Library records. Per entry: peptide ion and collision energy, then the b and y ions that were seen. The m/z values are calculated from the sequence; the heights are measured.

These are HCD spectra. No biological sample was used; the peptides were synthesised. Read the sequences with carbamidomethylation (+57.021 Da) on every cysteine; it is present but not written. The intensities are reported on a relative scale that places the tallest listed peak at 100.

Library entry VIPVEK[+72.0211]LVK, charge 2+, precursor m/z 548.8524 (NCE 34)
147.1128 : 17 (y_1); 213.1598 : 15 (b_2)
246.1812 : 6 (y_2); 359.2653 : 4 (y_3)
442.7762 : 100 (y_7++); 559.3813 : 13 (y_4)
688.4240 : 46 (y_5); 738.4396 : 10 (b_6)
787.4924 : 36 (y_6); 884.5452 : 86 (y_7)

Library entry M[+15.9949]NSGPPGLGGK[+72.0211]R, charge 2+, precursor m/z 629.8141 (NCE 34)
175.1190 : 61 (y_1); 262.0856 : 56 (b_2)
349.1176 : 16 (b_3); 378.7218 : 7 (y_7++)
406.1391 : 7 (b_4); 427.2481 : 78 (y_8++)
432.2565 : 9 (y_3); 489.2780 : 37 (y_4)
602.3621 : 13 (y_5); 659.3835 : 26 (y_6)
756.4363 : 99 (y_7); 853.4890 : 98 (y_8)
910.5105 : 100 (y_9); 997.5425 : 73 (y_10)
1111.5854 : 17 (y_11)

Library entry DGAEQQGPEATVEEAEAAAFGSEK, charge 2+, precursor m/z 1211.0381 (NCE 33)
147.1128 : 43 (y_1); 173.0557 : 100 (b_2)
244.0928 : 76 (b_3); 373.1354 : 41 (b_4)

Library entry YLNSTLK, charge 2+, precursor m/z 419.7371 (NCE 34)
147.1128 : 52 (y_1); 260.1969 : 42 (y_2)
277.1547 : 12 (b_2); 361.2445 : 25 (y_3)
448.2766 : 29 (y_4); 562.3195 : 100 (y_5)
675.4036 : 65 (y_6)

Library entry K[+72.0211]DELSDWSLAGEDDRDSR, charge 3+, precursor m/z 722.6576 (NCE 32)
175.1190 : 52 (y_1); 262.1510 : 100 (y_2)
267.1432 : 2 (y_4++); 316.1503 : 58 (b_2)
323.1581 : 3 (b_5++); 445.1929 : 84 (b_3)
473.7113 : 3 (b_7++); 475.2021 : 9 (y_8++)
510.7207 : 4 (y_9++); 558.2770 : 14 (b_4)
567.2627 : 5 (y_10++); 609.2878 : 31 (b_10++)
645.3090 : 17 (b_5); 648.3060 : 24 (y_5)
702.3199 : 18 (b_12++); 703.8184 : 56 (y_12++)
760.3359 : 4 (b_6); 761.3318 : 19 (y_13++)
804.8479 : 97 (y_14++); 861.3899 : 42 (y_15++)
925.9112 : 72 (y_16++); 946.4153 : 4 (b_7)
983.4247 : 50 (y_17++); 996.4269 : 7 (b_17++)
1020.4341 : 5 (y_9)

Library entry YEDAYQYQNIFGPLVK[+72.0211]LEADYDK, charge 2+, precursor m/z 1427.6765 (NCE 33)
147.1128 : 35 (y_1); 262.1397 : 32 (y_2)
293.1132 : 31 (b_2); 408.1401 : 75 (b_3)
425.2031 : 41 (y_3); 479.1772 : 54 (b_4)
540.2300 : 33 (y_4); 611.2672 : 63 (y_5)
642.2406 : 23 (b_5); 740.3098 : 64 (y_6)
770.2991 : 23 (b_6); 853.3938 : 87 (y_7)
933.3625 : 8 (b_7); 1053.5099 : 98 (y_8)
1152.5782 : 27 (y_9); 1288.5481 : 11 (b_10)
1362.7151 : 43 (y_11); 1419.7366 : 100 (y_12)
1566.8051 : 72 (y_13); 1679.8890 : 15 (y_14)

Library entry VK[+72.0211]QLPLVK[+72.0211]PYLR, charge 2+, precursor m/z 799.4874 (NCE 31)
175.1190 : 8 (y_1); 288.2030 : 1 (y_2)
300.1918 : 54 (b_2); 376.2393 : 1 (b_6++)
424.2554 : 1 (y_6++); 428.2504 : 46 (b_3)
529.3239 : 5 (y_8++); 541.3344 : 9 (b_4)
548.3191 : 15 (y_4); 585.8659 : 3 (y_9++)
638.3872 : 1 (b_5); 748.4352 : 9 (y_5)
749.9532 : 1 (y_11++); 751.4713 : 2 (b_6)
847.5036 : 6 (y_6); 850.5397 : 1 (b_7)
960.5877 : 5 (y_7); 1057.6405 : 100 (y_8)
1170.7245 : 18 (y_9); 1298.7831 : 24 (y_10)

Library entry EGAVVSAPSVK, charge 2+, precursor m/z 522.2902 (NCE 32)
147.1128 : 36 (y_1); 187.0713 : 23 (b_2)
246.1812 : 7 (y_2); 251.1552 : 1 (y_5++)
258.1085 : 50 (b_3); 333.2133 : 2 (y_3)
357.1768 : 23 (b_4); 429.2582 : 1 (y_9++)
430.2660 : 53 (y_4); 456.2453 : 4 (b_5)
543.2773 : 1 (b_6); 588.3351 : 100 (y_6)
614.3144 : 1 (b_7); 687.4036 : 99 (y_7)
786.4720 : 23 (y_8); 857.5091 : 2 (y_9)
914.5306 : 4 (y_10)